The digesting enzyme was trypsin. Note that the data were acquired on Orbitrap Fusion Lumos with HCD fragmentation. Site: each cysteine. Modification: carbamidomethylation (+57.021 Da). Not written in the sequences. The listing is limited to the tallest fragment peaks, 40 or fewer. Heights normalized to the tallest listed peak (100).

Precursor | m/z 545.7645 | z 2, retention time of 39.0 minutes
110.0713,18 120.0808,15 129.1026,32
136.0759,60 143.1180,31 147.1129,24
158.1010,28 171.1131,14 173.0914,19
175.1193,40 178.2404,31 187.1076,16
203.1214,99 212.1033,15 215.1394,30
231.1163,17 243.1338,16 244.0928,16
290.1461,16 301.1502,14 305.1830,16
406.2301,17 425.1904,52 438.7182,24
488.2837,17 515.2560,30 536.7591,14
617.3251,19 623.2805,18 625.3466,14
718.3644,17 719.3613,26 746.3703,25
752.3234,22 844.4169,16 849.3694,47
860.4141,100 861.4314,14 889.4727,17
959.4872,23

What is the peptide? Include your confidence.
{"MVSGFYTTGK": "99%"}

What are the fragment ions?
immonium F: 120.0808
y1-H2O: 129.1026
immonium Y: 136.0759
y1: 147.1129
y2-NH3: 187.1076
a2: 203.1214
b2: 231.1163
y3: 305.1830
y4: 406.2301
parent-H2O++: 536.7591
y8: 860.4141
y9: 959.4872

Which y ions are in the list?
y1, y3, y4, y8 and y9.

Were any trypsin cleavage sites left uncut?
None.